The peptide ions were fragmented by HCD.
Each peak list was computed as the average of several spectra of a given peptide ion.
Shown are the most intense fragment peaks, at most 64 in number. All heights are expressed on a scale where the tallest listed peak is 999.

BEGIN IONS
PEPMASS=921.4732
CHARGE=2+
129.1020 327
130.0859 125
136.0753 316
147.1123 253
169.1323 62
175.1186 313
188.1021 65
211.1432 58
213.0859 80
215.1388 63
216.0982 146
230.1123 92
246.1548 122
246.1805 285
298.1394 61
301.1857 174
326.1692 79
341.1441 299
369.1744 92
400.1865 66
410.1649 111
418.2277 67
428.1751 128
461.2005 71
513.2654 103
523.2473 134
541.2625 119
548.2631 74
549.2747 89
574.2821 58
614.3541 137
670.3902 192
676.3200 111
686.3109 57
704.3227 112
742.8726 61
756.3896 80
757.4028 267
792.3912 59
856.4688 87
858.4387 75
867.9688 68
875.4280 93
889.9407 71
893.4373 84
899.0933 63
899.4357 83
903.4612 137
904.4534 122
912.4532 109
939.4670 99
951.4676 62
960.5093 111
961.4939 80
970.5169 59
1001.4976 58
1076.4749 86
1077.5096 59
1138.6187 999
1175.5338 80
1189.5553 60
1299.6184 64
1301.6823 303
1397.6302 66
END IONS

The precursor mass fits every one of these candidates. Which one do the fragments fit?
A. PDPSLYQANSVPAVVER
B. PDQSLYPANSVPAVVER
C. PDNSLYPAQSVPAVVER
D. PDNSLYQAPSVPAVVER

Answer: B (PDQSLYPANSVPAVVER). Matching the b and y ions to the spectrum gives 5 for A, 10 for B, 4 for C and 4 for D.

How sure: secure
Peak assignments:
ion	m/z
imm Y	136.0753
y_1	175.1186
internal-QS-CO	188.1021
b_2	213.0859
internal-QS	216.0982
b_3	341.1441
a_4	400.1865
b_4-H2O	410.1649
b_4	428.1751
a_5	513.2654
b_5-H2O	523.2473
b_5	541.2625
y_6	670.3902
a_6	676.3200
b_6-H2O	686.3109
b_6	704.3227
y_9	970.5169
y_11	1138.6187
y_12	1301.6823